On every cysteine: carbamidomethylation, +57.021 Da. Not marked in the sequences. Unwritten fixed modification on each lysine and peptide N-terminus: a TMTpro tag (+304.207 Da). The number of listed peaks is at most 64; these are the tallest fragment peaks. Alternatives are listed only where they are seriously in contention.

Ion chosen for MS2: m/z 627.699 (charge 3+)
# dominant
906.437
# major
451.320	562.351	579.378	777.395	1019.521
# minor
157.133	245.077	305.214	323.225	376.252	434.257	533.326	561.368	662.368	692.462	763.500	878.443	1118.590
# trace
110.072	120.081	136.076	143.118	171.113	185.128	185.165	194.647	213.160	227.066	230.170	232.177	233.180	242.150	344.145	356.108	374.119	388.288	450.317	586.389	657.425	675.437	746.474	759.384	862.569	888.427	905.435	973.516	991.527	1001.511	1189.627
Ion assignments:
y1 +K	451.320
y2 +Q	579.378
y3 +L	692.462
y4 +A	763.500
y5 +V	862.569
b1 +Q(deam)	434.257
b2 +V	533.326
b3 +E	662.368
b4 +D	777.395
b5 +E	906.437
b6 +L	1019.521
b7 +V	1118.590
b8 +A	1189.627
y2-H2O	561.368
y2-NH3	562.351
y3-NH3	675.437
y4-NH3	746.474
b4-H2O	759.384
b5-H2O	888.427
b6-H2O	1001.511
a5	878.443
a6	991.527
internal VA-CO	143.118
internal AL-CO	157.133
internal VA	171.113
internal AL	185.128
internal LV-CO	185.165
internal LV	213.160
internal ED-H2O	227.066
internal LQ	242.150
internal ED	245.077
internal VED	344.145
internal EDE-H2O	356.108
internal EDE	374.119
whole tag	305.214
Call: Q(deam)VEDELVALQK, 99%
Chemical formula: C71[13C]14H143N15[15N]4O27; Monoisotopic mass: 1880.0752 Da; Taxon: Python bivittatus; Neutral mass: 1880.075 Da

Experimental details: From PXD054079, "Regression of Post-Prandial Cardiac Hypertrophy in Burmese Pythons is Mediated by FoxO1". The sample was prepared from Python bivittatus. Enzyme: trypsin. The mass spectrometer used for acquisition was Q Exactive HF-X. Fragments with a clear isotope pattern were recalculated as singly charged ions.